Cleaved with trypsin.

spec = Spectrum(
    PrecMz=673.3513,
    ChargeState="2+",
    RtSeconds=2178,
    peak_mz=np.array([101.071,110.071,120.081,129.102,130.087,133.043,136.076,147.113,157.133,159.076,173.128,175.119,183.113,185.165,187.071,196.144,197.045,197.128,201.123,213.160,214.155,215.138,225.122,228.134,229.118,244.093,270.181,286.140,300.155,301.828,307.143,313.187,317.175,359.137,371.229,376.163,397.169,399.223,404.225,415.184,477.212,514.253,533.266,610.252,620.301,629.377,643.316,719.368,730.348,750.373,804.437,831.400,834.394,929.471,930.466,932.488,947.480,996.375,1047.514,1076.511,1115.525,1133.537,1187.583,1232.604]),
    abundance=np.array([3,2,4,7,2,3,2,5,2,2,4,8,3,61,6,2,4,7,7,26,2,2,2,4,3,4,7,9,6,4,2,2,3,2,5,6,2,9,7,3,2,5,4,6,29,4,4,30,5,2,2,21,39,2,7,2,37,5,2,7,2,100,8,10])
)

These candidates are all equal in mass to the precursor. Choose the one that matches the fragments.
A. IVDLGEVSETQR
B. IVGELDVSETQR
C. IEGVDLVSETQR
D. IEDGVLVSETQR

Candidate B. Matching the b and y ions to the spectrum gives 8 for A, 13 for B, 10 for C and 8 for D.

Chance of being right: 0.99
Explained peaks: y_1 at 175.12, y_3 at 404.23, y_4 at 533.27, y_5 at 620.30, y_6 at 719.37, y_7 at 834.39, y_8 at 947.48, y_9 at 1076.51, y_10 at 1133.54, y_11 at 1232.60, b_2 at 213.16, b_3 at 270.18, b_4 at 399.22, y_8-18 at 929.47, y_10-18 at 1115.53, a_2 at 185.17, a_4 at 371.23, internal GE-28 at 159.08, internal GE at 187.07, internal LD-28 at 201.12, internal LD at 229.12, internal VGE at 286.14, internal GEL at 300.16, internal GELD at 415.18, imm. Q at 101.07